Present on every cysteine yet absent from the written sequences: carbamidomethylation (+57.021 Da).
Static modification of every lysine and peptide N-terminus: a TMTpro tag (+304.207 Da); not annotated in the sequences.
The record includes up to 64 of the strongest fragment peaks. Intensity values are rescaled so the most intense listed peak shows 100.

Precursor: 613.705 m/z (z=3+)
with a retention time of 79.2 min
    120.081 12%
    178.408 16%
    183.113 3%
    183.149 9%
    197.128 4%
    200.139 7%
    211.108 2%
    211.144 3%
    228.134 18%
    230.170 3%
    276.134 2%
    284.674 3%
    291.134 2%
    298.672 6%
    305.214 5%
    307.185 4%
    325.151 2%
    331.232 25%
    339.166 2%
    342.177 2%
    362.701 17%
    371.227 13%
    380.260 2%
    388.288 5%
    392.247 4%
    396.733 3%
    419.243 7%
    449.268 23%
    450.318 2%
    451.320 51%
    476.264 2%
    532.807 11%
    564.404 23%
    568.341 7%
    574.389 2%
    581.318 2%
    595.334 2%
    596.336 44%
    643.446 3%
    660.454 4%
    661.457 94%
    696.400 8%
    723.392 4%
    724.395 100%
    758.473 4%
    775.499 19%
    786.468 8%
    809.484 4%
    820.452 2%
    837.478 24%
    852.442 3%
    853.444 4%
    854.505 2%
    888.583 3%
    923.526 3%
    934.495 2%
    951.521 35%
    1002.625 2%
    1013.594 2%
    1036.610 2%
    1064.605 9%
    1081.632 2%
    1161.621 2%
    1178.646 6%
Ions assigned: 120.081 = F immonium, 183.149 = int. PL-28, 200.139 = int. IN-28, 211.144 = int. PL, 228.134 = int. IN, 276.134 = int. FQ, 305.214 = cleaved tag, 331.232 = y3^2, 342.177 = int. NLN, 392.247 = b1, 449.268 = b2, 451.320 = y1, 564.404 = y2, 568.341 = a3, 596.336 = b3, 643.446 = y3-18, 661.457 = y3, 696.400 = a4, 724.395 = b4, 758.473 = y4-17, 775.499 = y4, 809.484 = a5, 820.452 = b5-17, 837.478 = b5, 888.583 = y5, 923.526 = a6, 934.495 = b6-17, 951.521 = b6, 1002.625 = y6, 1036.610 = a7, 1064.605 = b7, 1161.621 = b8-17, 1178.646 = b8
Possible identities:
- SGFQINLNPLK: 0.99
Molecular formula: C72[13C]14H141N17[15N]4O22 | Monoisotopic mass: 1838.0911 Da | Share of listed intensity explained: 79% | Bonds covered: 10 of 10 | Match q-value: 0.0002 | From protein: Synaptophysin-like protein 1 (SYPL1, Q16563) | Residues: 20-30 | Species: Homo sapiens

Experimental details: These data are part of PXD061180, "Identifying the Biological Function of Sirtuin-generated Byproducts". The material is from Homo sapiens. Sample details: strain: HCT116; material: cell lysate; extract: soluble fraction after 48-58 °C heat gradient; multiplexed treatments: water control, O-acetyl-ADP-ribose, ADP-ribose, nicotinamide, NAD, AMP (1 mM each). The sample was digested using trypsin. Peptides were fragmented with HCD and the spectra were recorded on Orbitrap Fusion Lumos.